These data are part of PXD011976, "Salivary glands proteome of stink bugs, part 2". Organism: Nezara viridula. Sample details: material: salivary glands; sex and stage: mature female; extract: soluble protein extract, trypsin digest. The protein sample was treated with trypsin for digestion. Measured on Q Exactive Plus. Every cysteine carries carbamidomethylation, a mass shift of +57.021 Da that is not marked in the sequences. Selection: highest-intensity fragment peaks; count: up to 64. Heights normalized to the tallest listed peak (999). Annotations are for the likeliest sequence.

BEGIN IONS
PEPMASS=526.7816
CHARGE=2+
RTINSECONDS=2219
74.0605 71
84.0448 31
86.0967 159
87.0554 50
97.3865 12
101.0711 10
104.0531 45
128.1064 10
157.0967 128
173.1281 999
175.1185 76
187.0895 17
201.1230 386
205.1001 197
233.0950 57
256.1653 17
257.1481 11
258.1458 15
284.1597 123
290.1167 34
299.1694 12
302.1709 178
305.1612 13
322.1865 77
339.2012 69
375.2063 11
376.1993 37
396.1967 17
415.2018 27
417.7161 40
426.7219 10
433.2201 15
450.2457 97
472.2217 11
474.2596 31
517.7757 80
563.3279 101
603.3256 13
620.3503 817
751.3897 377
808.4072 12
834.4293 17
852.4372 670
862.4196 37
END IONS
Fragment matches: 74.06 Imm-T, 84.04 Imm-Q-NH3, 86.10 Imm-L/I, 101.07 Imm-Q, 104.05 Imm-M, 173.13 a2, 175.12 y1, 201.12 b2, 205.10 int(TM-CO), 233.10 int(TM), 284.16 b3-H2O, 290.12 int(TMG), 299.17 int(GLQ), 302.17 b3, 305.16 y2-NH3, 322.19 y2, 376.20 y6++, 415.20 b4-H2O, 417.72 y7-H2O++, 426.72 y7++, 450.25 y3, 472.22 b5-H2O, 474.26 y8-H2O++, 517.78 parent-H2O++, 563.33 y4, 620.35 y5, 751.39 y6, 834.43 y7-H2O, 852.44 y7
ID: SLTMGLQFR, 0.99
Formula: C46H77N13O13S
Theoretical neutral mass: 1051.5485 Da
Precursor error: +0.2 ppm
Bonds covered: 7 of 8
Order not shown by the fragments: S1-L2